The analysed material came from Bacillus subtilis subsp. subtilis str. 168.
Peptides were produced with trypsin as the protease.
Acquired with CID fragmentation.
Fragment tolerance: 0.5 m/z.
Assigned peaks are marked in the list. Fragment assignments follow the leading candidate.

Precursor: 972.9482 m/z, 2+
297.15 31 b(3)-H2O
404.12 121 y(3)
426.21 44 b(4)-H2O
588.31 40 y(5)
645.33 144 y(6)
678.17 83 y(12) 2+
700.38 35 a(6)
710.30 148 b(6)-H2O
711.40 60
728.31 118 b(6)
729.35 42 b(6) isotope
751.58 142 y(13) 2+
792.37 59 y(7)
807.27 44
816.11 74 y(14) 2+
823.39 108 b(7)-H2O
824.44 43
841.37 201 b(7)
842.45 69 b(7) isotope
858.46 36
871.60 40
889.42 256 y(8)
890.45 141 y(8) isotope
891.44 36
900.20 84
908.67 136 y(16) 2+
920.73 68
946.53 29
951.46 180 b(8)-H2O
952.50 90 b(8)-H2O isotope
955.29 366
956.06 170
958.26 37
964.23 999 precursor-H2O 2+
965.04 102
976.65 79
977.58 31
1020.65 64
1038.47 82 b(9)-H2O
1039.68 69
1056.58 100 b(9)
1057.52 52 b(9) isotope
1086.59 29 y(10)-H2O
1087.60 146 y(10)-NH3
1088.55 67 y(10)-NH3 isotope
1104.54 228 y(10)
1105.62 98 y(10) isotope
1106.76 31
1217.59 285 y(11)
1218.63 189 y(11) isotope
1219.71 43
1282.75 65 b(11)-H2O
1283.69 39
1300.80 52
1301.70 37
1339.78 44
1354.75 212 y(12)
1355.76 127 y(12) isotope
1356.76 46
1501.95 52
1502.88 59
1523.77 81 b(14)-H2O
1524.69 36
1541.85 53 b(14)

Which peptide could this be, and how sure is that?
EGQEFHLQSPFGPSPC(cam)K
Chance of being right: 0.99

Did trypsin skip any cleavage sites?
Missed sites: 0.